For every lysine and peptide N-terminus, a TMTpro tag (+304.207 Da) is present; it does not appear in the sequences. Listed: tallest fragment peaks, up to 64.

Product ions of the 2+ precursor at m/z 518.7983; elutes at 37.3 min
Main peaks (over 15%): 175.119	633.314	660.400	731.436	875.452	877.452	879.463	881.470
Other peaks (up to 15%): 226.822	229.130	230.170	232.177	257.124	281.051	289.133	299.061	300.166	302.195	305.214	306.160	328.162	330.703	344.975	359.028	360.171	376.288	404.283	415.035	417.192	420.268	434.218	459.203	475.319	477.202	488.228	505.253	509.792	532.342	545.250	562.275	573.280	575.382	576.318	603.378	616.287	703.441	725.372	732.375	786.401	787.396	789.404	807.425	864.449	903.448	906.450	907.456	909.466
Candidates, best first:
1) VAGAGAMR (confidence 99%)
Mass error: +0.1 ppm
Explained intensity: 30%
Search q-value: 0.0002
Measured neutral mass: 1035.582 Da
Labelled peaks: 731.436 (b6+), 660.400 (b5+), 175.119 (y1+), 633.314 (y7+), 404.283 (b1+), 289.133 (y2-NH3+), 532.342 (b3+), 376.288 (a1+), 616.287 (y7-NH3+), 545.250 (y6-NH3+), 603.378 (b4+), 562.275 (y6+), 703.441 (a6+), 475.319 (b2+), 305.214 (whole tag), 417.192 (y4-NH3+), 257.124 (int(AGAG)), 434.218 (y4+), 360.171 (y3-NH3+), 575.382 (a4+), 306.160 (y2+), 488.228 (y5-NH3+), 509.792 (precursor-H2O++), 505.253 (y5+)

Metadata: The protease here was trypsin. Instrument | Orbitrap Fusion Lumos.